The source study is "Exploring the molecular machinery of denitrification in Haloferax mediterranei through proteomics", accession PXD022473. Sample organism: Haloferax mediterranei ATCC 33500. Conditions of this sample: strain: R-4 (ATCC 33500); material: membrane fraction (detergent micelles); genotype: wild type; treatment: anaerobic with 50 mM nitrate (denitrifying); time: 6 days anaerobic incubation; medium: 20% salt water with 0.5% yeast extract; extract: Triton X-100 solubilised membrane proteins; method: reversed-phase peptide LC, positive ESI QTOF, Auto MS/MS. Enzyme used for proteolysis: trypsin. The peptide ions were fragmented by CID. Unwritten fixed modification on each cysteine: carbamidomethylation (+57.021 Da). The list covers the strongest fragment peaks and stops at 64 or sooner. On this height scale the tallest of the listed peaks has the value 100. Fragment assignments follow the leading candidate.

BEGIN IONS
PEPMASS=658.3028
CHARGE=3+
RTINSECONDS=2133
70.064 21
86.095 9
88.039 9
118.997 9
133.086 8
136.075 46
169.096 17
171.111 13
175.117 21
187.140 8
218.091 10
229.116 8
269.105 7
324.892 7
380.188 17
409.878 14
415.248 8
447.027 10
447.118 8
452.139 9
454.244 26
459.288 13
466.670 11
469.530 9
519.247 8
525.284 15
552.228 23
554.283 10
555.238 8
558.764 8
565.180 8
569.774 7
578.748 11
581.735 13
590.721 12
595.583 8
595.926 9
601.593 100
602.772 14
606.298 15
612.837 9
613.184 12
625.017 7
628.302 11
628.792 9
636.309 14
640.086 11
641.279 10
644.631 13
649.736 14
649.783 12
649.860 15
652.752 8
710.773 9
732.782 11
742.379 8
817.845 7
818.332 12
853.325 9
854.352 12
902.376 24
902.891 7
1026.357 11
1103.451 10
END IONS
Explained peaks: [(175.117, "y1"), (454.244, "y4"), (525.284, "y5"), (380.188, "y7++"), (817.845, "y16++"), (171.111, "b2"), (554.283, "b7"), (70.064, "imm P"), (86.095, "imm L/I"), (88.039, "imm D"), (136.075, "imm Y")]
Best match: GLPAGGTEEGDDDYAAAAHR (high)
Modified residues: none | Molecular formula: C81H121N25O33 | Intensity explained: 23% | Precursor neutral mass: 1971.887 Da | Order not fixed by the main ion series: G1-L2, P3-A4, G5-T7, E8-D13, Y14-A15, A17-H19